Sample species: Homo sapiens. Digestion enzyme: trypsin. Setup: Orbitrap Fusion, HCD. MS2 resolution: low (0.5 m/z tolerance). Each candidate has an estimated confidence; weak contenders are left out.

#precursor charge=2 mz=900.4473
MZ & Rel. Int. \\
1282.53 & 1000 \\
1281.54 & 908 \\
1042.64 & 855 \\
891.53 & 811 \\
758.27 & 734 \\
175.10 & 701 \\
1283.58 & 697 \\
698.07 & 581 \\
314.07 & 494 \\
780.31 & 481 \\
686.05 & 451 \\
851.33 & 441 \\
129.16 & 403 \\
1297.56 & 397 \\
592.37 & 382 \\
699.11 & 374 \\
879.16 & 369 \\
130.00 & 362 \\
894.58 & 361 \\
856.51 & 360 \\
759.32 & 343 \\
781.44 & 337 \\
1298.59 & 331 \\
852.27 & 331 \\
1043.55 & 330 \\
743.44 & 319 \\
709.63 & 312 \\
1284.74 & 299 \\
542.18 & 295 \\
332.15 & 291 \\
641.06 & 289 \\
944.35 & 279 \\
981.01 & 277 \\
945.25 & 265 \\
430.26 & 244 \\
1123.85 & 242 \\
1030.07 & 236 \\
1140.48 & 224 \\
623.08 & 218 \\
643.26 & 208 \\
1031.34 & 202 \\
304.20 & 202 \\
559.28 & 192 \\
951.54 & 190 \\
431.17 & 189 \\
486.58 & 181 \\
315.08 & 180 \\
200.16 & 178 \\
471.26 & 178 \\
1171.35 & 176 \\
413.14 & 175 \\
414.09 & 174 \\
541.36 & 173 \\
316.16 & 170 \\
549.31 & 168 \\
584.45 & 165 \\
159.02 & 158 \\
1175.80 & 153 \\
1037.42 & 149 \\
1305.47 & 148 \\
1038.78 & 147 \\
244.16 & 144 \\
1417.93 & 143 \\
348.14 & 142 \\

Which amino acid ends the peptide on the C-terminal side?
Residue: arginine (R).

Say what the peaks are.
y1 175.10, y8 856.51, y10 1042.64, y13++ 686.05, y14++ 743.44, b2 129.16, b4 315.08, b5 430.26, b7 643.26, b8 758.27, b10 944.35, b12 1140.48, b5-NH3 413.14, precursor-H2O++ 891.53, b8 13C 759.32, y10 13C 1043.55

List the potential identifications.
- AGGEDRGDGEPVSVVTVR | 99%

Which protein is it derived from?
FH1/FH2 domain-containing protein 1 (FHOD1, Q9Y613), residues 2 to 19.

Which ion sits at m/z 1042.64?
That peak, m/z 1042.64, is y10: the last 10 residues (GEPVSVVTVR), charge 1+.

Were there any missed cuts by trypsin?
Missed sites: 1, after R6.

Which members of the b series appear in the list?
b2, b4, b5, b7, b8, b10 and b12.